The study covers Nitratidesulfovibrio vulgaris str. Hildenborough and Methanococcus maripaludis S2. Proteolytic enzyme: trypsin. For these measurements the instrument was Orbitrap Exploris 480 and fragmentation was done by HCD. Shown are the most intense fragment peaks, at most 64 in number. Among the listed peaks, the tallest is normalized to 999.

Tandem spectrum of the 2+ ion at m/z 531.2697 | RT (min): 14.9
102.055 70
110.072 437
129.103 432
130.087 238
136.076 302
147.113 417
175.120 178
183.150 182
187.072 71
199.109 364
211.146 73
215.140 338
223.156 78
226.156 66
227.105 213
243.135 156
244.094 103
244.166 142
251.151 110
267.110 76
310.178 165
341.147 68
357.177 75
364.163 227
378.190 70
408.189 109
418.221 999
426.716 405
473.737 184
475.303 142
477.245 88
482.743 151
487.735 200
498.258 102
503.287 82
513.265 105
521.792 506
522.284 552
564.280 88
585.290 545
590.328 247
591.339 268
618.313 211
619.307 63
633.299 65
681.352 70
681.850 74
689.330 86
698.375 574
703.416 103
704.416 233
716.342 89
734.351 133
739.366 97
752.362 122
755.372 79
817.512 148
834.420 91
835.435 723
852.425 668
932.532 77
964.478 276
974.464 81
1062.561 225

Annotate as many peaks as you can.
- 147.11: y1+ +K
- 310.18: y2+ +Y
- 498.26: y4+ +ST
- 585.29: y5+ +S
- 698.38: y6+ +L
- 835.44: y7+ +H
- 418.22: y7++
- 964.48: y8+ +E
- 482.74: y8++
- 227.11: b2+ +PE
- 364.16: b3+ +H
- 477.25: b4+ +L
- 564.28: b5+ +S
- 752.36: b7+ +ST
- 129.10: y1-H2O+
- 130.09: y1-NH3+
- 681.35: y6-NH3+
- 473.74: y8-H2O++
- 633.30: b6-H2O+
- 734.35: b7-H2O+
- 199.11: a2+
- 223.16: internal HL-CO
- 251.15: internal HL
- 267.11: internal EH
- 102.06: E immonium
- 110.07: H immonium
- 136.08: Y immonium

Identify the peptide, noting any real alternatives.
PEHLSSTYK
Confidence: 0.99